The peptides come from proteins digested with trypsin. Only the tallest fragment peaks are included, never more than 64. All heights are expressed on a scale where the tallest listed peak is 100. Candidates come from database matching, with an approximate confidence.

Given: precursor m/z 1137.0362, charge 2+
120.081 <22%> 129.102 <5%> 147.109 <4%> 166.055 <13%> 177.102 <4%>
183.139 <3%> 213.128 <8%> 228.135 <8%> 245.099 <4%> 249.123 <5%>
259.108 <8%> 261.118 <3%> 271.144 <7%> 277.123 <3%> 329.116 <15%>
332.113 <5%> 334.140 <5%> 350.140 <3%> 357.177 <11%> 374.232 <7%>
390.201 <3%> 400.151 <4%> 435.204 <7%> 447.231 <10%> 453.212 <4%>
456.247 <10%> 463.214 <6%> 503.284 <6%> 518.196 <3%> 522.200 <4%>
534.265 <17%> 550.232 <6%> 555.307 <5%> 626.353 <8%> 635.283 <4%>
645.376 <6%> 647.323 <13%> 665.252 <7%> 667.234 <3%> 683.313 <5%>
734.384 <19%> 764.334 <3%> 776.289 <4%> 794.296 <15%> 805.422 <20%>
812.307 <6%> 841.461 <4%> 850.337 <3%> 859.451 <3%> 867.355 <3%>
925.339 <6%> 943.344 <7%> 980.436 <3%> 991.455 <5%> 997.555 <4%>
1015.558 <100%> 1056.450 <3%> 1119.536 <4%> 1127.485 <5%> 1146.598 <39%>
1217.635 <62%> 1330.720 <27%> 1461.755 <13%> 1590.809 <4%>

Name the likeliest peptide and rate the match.
1. EFGFSDEMIAMPIASLSGGWK | 99%

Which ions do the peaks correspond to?
Imm-F 120.081
y1-H2O 129.102
a2 249.123
b2-H2O 259.108
b2 277.123
b3 334.140
y4 447.231
y5 534.265
b5-H2O 550.232
b6-H2O 665.252
y7 734.384
b7-H2O 794.296
y8 805.422
b7 812.307
b8-H2O 925.339
b8 943.344
y10-H2O 997.555
y10 1015.558
b9 1056.450
b10 1127.485
y11 1146.598
y12 1217.635
y13 1330.720
y14 1461.755
y15 1590.809